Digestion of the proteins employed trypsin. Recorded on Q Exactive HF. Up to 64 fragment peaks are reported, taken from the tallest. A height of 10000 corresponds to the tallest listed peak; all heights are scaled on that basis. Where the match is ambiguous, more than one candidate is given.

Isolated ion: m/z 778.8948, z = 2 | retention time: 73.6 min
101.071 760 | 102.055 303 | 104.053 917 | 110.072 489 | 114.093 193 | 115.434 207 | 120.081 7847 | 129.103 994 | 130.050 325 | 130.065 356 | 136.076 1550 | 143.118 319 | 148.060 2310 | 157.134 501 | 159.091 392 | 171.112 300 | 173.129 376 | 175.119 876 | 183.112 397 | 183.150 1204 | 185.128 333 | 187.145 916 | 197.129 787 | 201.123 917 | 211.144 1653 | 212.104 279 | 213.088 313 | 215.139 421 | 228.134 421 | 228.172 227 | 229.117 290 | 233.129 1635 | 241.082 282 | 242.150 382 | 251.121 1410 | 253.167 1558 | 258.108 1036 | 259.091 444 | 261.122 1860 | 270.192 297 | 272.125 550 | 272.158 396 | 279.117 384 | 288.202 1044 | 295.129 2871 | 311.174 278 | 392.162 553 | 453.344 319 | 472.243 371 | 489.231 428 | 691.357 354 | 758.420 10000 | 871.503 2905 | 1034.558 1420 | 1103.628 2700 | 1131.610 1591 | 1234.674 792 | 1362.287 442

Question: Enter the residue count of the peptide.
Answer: It contains 12 residues.

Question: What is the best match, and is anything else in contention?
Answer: LRPLYDIPYMFE [99%]

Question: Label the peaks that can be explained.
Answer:
  102.055 E immonium
  104.053 M immonium
  120.081 F immonium
  130.050 y1-H2O
  136.076 Y immonium
  148.060 y1
  183.150 internal-PL-CO
  201.123 internal-DI-CO
  211.144 internal-PL
  229.117 internal-DI
  233.129 internal-PY-CO
  251.121 internal-MF-CO
  253.167 b2-NH3
  261.122 internal-PY
  270.192 b2
  279.117 internal-MF
  295.129 y2
  392.162 internal-PYM
  489.231 internal-PLYD
  758.420 b6
  871.503 b7
  1103.628 a9
  1131.610 b9

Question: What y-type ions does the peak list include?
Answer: y1 and y2.